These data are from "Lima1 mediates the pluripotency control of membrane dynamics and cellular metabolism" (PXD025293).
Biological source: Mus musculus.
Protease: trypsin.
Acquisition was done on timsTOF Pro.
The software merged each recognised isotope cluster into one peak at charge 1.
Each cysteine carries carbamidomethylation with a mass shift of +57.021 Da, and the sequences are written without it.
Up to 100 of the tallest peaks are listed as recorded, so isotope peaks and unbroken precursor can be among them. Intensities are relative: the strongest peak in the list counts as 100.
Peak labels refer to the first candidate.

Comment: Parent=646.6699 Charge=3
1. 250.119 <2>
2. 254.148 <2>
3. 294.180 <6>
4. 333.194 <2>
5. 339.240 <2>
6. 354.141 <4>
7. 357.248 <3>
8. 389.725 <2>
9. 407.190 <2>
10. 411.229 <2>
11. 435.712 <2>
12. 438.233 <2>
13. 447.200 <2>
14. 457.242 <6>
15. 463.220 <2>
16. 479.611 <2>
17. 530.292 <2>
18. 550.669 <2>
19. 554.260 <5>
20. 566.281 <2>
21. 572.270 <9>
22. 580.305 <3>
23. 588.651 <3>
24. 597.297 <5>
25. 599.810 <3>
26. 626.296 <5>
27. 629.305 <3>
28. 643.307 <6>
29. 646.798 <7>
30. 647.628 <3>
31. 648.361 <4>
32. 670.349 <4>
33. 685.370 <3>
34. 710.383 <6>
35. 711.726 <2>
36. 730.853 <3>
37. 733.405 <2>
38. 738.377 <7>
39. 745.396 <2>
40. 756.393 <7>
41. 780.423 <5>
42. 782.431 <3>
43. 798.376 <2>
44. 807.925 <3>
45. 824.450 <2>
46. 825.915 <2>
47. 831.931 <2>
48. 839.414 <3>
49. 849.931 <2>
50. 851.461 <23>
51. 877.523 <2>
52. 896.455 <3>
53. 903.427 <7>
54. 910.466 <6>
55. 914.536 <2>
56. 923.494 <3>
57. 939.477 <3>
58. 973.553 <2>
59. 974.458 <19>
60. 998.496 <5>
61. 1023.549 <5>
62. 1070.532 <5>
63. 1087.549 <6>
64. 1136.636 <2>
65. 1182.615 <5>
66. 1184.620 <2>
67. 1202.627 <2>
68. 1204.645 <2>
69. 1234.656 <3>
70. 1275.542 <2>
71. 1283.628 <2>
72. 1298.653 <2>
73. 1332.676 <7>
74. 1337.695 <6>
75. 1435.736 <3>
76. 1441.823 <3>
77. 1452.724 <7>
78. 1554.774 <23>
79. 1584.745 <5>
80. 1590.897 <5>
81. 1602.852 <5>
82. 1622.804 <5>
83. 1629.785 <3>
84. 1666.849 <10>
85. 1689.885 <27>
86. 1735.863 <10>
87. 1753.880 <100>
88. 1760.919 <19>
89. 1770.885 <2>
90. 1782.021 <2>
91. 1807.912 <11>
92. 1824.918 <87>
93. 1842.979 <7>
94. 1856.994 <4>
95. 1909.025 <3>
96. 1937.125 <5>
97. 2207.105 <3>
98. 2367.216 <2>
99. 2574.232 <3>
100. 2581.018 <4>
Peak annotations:
y2 +FK	294.180
y3 +Y	457.242
y4 +D	572.270
y5 +A	643.307
y6 +L	756.393
y7 +M(+15.99)	903.427
y8 +A	974.458
y9 +I	1087.549
y11 +HL	1337.695
y12 +D	1452.724
y14 +IT	1666.849
y15 +S	1753.880
y16 +A	1824.918
b7	738.377
b8 +L	851.461
b11 +IAM(+15.99)	1182.615
b12²⁺ +L	648.361
b16²⁺	896.455
y4-H2O	554.260
y8-CH4SO	910.466
y9-CH4SO	1023.549
y10-CH4SO	1136.636
y14-CH4SO	1602.852
y15-CH4SO	1689.885
y15-H2O	1735.863
y16-CH4SO	1760.919
b3-H2O	254.148
a7	710.383
int(TDH)	354.141
int(LADY)	463.220
Top candidate: IASITDHLIAM(+15.99)LADYFK, almost certain
Modified residues: oxidation on M11
Theoretical neutral mass: 1936.9968 Da
Share of listed intensity explained: 63%
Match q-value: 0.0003
Protein match: Armadillo repeat-containing protein 8 (Armc8, Q9DBR3)
Residues: 317-333
Order not shown by the fragments: I4-T5